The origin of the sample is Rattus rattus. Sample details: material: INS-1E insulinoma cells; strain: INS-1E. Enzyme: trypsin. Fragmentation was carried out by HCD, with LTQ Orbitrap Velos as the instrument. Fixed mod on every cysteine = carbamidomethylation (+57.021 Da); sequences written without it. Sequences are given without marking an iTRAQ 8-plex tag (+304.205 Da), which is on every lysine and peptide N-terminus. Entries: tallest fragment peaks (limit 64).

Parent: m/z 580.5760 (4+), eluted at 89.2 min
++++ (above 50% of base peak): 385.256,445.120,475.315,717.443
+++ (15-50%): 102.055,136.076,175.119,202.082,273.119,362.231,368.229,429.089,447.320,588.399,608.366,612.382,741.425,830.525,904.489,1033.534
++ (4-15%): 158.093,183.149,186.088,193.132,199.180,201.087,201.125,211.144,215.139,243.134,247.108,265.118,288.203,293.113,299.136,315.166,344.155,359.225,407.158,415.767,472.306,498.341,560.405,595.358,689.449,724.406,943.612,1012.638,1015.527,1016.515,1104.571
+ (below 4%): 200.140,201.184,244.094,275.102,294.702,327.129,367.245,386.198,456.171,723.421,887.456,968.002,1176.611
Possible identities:
1. GLIEIISNAAEYENIPIR	confident, 99%
Modified residues: only the fixed ones
Chemical formula: C97[13C]7H171N26[15N]O32
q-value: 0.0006
Residues whose order the peaks leave open: S7-A9
Fragment assignments: 102.055 = imm E, 136.076 = imm Y, 158.093 = y1-NH3, 175.119 = y1, 183.149 = int. IP-CO, 186.088 = int. NA, 193.132 = y3(2+), 201.087 = int. AE, 201.125 = int. IS, 202.082 = int. SN, 211.144 = int. IP, 215.139 = int. IE-CO, 243.134 = int. IE, 244.094 = int. EN, 265.118 = int. EY-CO, 273.119 = int. SNA, 275.102 = int. EY-H2O, 288.203 = y2, 293.113 = int. EY, 315.166 = int. ISN, 344.155 = int. SNAA, 362.231 = b1, 367.245 = y3-H2O, 368.229 = y3-NH3, 385.256 = y3, 386.198 = int. ISNA, 407.158 = int. YEN, 447.320 = a2, 475.315 = b2, 498.341 = y4, 560.405 = a3, 588.399 = b3, 595.358 = y5-NH3, 612.382 = y5, 689.449 = a4, 717.443 = b4, 723.421 = y6-H2O, 724.406 = y6-NH3, 741.425 = y6, 830.525 = b5, 887.456 = y7-NH3, 904.489 = y7, 943.612 = b6, 1012.638 = b7-H2O, 1015.527 = y8-H2O, 1016.515 = y8-NH3, 1033.534 = y8, 1104.571 = y9